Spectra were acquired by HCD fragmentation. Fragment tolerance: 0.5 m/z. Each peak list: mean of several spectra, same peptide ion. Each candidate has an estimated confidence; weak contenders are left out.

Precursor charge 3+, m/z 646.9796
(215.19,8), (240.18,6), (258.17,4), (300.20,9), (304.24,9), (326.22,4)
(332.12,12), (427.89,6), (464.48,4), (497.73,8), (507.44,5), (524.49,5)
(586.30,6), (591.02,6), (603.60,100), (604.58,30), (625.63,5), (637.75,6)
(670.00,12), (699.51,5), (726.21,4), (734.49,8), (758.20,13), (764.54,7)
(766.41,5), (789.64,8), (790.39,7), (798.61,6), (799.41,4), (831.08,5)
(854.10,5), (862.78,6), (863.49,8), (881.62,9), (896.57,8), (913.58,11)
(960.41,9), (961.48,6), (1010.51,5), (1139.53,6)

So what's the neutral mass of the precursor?
Computed: 1937.917 Da. Method: (m/z − 1.00728) × 3.

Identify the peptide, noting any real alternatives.
ITEQEAQEM[+15.9949]VDHL[+6.0201]VM[+15.9949]K
How sure: 0.99

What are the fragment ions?
603.60 y15-H2O+++, 670.00 y11++, 913.58 y15++, 863.49 y7+, 734.49 y12++, 215.19 b2+, 764.54 y6+, 798.61 y13++, 1139.53 y9+, 862.78 y14++, 854.10 y14-H2O++, 1010.51 y8+, 326.22 b3-H2O+

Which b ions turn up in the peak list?
b2.

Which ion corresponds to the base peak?
At m/z 603.60: y15-H2O+++, corresponding to the last 15 residues (TEQEAQEMVDHLVMK), charge 3+ after loss of water.